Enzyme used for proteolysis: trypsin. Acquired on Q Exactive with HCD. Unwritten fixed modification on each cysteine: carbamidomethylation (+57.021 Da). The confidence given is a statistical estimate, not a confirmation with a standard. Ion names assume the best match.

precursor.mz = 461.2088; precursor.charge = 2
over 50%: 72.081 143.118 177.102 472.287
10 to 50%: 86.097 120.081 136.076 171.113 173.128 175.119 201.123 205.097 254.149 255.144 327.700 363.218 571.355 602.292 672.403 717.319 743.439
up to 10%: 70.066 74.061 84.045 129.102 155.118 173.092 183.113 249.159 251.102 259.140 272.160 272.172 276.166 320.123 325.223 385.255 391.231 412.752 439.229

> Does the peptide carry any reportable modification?
None to report.

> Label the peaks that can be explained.
175.119: y1, 276.166: y2, 439.229: y3, 602.292: y4, 717.319: y5, 205.097: b2, 320.123: b3, 259.140: y2-NH3, 177.102: a2, 74.061: imm. T, 120.081: imm. F, 136.076: imm. Y

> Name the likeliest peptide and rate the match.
{"GFDYYTR": "99%"}